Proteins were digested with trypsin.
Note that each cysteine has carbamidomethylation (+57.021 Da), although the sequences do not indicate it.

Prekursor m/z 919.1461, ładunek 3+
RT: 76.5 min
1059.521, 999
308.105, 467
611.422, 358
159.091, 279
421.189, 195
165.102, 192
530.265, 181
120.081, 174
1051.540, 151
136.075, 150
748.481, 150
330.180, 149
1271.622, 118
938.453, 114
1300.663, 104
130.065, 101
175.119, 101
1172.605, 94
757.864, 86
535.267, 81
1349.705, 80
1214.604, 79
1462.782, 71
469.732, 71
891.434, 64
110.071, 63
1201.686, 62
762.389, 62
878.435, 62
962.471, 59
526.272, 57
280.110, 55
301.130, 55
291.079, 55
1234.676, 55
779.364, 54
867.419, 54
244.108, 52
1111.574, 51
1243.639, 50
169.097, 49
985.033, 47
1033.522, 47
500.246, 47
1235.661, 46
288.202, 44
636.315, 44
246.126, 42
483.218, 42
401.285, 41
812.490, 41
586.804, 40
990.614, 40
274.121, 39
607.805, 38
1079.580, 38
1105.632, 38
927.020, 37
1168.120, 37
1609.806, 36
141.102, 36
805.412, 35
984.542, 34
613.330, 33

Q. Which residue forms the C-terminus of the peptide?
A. R = arginine.

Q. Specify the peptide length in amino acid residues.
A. Peptide length = 23 residues.

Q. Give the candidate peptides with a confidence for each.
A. FCIISGNQLLM(ox)LDEDEIHPLLIR (prob. 99%)

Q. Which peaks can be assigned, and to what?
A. 110.071 -> imm. H | 120.081 -> imm. F | 175.119 -> y1 | 246.126 -> CI-CO internal | 274.121 -> CI internal | 280.110 -> a2 | 288.202 -> y2 | 308.105 -> b2 | 401.285 -> y3 | 421.189 -> b3 | 611.422 -> y5 | 748.481 -> y6 | 805.412 -> y13^2 | 990.614 -> y8 | 1033.522 -> b9 | 1079.580 -> y19-CH4SO^2 | 1105.632 -> y9 | 1111.574 -> y19^2 | 1168.120 -> y20^2 | 1234.676 -> y10 | 1235.661 -> y10 isotope | 1349.705 -> y11 | 1462.782 -> y12 | 1609.806 -> y13
Likely also present: APSAGTDGPLALYGWGALPAENISLCR, 3+, precursor 919.79. Ions: 169.097 -> b2 | 535.267 -> y4 | 762.389 -> y6 | 867.419 -> b10 | 891.434 -> y7 | 938.453 -> b11 | 962.471 -> y8 | 1051.540 -> b12 | 1059.521 -> y9 | 1172.605 -> y10 | 1214.604 -> b13 | 1243.639 -> y11 | 1271.622 -> b14 | 1300.663 -> y12